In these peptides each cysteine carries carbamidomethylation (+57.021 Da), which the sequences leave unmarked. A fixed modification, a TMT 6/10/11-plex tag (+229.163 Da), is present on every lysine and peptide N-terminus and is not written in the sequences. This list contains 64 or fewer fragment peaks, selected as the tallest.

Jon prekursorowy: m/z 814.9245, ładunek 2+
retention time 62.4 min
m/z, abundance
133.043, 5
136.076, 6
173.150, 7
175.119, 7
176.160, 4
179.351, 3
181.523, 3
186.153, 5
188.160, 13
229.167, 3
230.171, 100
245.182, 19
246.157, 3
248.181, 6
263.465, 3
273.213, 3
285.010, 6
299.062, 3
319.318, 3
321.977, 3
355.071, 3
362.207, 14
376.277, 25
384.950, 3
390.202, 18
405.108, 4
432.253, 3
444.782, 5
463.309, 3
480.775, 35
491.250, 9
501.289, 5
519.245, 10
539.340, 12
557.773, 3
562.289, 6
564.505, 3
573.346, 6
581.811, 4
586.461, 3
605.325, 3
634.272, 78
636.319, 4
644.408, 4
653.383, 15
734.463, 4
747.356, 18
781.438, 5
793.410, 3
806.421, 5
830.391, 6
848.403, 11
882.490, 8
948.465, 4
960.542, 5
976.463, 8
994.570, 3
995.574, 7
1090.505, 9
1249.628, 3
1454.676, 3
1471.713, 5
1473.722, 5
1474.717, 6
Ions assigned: immonium C(cam) 133.04; immonium Y 136.08; cleaved tag 230.17; a1 362.21; y1 376.28; b1 390.20; a2 491.25; b2 519.25; y2 539.34; b3 634.27; y3 653.38; b4 747.36; y4 781.44; b5-H2O 830.39; b5 848.40; y5 882.49; a6 948.47; b6 976.46; y6 995.57; b7 1090.51
Assignment: CEDITQNYK - 99%
Calculated monoisotopic mass: 1627.8282 Da
Share of listed intensity explained: 61%
Bond coverage: 8 of 8
Residues whose order the peaks leave open: none

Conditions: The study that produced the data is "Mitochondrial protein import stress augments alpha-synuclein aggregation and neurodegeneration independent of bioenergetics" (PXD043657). The sample is from Mus musculus. Sample details: material: spinal cord, Triton X-100 insoluble fraction; extract: 0.5% Triton X-100 insoluble fraction. Proteolysis was carried out with trypsin. Instrument = Orbitrap Fusion Lumos.